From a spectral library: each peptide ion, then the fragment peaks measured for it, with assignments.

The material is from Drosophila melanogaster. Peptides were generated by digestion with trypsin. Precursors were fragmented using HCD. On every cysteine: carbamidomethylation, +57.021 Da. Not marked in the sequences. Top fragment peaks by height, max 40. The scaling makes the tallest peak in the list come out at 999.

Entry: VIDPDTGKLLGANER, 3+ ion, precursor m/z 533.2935
120.081 111
129.103 723
130.087 196
133.044 142
136.076 205
147.113 323
175.120 331 y1
185.093 98 int. DP-CO
185.166 999 a2
186.124 138 int. GK
209.295 520
209.307 159
213.088 197 int. DP
213.161 217 b2
246.183 124
251.152 109
303.401 182
308.173 99
375.237 270
456.320 133
488.324 313
499.254 93 int. PDTGK
529.803 122 y10^2+
546.266 554 y5
549.316 103
609.301 186
612.336 107 int. PDTGKL
617.364 167
635.844 539 y12^2+
659.350 528 y6
674.387 507
693.357 176 y13^2+
733.427 119
772.434 522 y7
790.451 220
819.439 103
891.438 135
918.542 324
957.552 274 y9
1058.593 97 y10
Reliability: firm

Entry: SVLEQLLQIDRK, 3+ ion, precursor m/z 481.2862
101.072 89 immonium Q
113.184 30
114.092 111
120.082 93
129.103 42 y1-H2O
130.066 49
147.114 42 y1
159.114 999 a2
175.120 56
187.109 240 b2
197.226 31
199.182 31
201.517 30
215.140 92 int. LE-CO
240.098 45 int. EQ-H2O
243.135 151 int. LE
258.110 58 int. EQ
300.193 32 b3
303.215 149 y2
303.396 310
353.184 68 int. LEQ-H2O
354.118 37
371.194 214 int. LEQ
418.244 74 y3
446.165 34
484.278 51 int. LEQL
498.796 39 y8-NH3^2+
531.328 159 y4
571.835 48 y9^2+
628.375 103 y10^2+
644.373 32
659.386 228 y5
675.003 59
675.383 35
718.564 36
723.441 41
772.470 271 y6
813.451 37
885.558 173 y7
1013.613 82 y8
Reliability: firm

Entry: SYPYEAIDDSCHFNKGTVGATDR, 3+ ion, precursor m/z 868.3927
136.076 267 immonium Y
175.120 485 y1
210.813 507
210.828 765
210.837 353
210.846 241
210.854 152
223.109 999 a2
229.120 157
233.130 869
251.104 169 b2
261.125 520
303.388 142
303.410 215
304.189 220
312.157 205
330.167 273
383.195 396
390.169 398 int. PYE
401.204 140
461.204 406 int. PYEA
519.256 132 y5
601.816 163
719.372 129 y7
776.392 405 y8
788.447 143
832.879 154 y15^2+
890.396 221 y16^2+
904.488 178 y9
946.939 267 y17^2+
982.450 289 y18^2+
1000.587 142
1018.531 174 y10
1046.972 280 y19^2+
1047.479 414 y19^2+ iso1
1128.510 228 y20^2+
1165.600 184 y11
1177.032 383 y21^2+
1202.622 522
1203.625 909
Reliability: firm

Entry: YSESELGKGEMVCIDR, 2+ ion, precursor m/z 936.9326
113.435 86
129.103 134
136.076 211 immonium Y
153.983 79
156.386 81
159.505 73
159.667 73
160.089 82
175.120 224 y1
198.819 89
262.031 77
274.189 109
298.212 95
303.398 999
377.136 82
414.200 93
415.148 94
461.075 97
496.983 81
563.262 180 y4
568.220 89
578.219 116
662.330 129 y5
674.552 205
793.370 130 y6
979.439 625 y8
1107.526 156 y9
1164.553 637 y10
1169.616 149
1277.632 208 y11
Reliability: firm

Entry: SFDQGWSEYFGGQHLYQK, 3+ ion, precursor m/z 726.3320
101.072 66 immonium Q
104.054 71
110.072 58 immonium H
120.081 379 immonium F
129.103 160 y1-H2O
130.066 80
130.087 56 y1-NH3
133.061 77
136.076 191 immonium Y
147.113 102 y1
159.092 139 immonium W
162.092 80
186.124 104
205.098 96 int. FG
207.114 999 a2
214.119 54
217.083 69 int. SE
235.109 211 b2
244.094 111 int. DQ
244.109 76 int. GW
258.146 54 y2-NH3
263.103 66 int. FD
276.135 132
297.120 73
301.116 101 int. DQG
303.402 120
315.131 93
350.136 124 b3
367.163 57
438.237 119 y3
490.268 73
551.321 57 y4
688.381 70 y5
873.460 61 y7
930.482 226 y8
1061.527 88
1062.535 172
1077.555 197 y9
1240.617 104 y10
1456.689 62 y12
Reliability: firm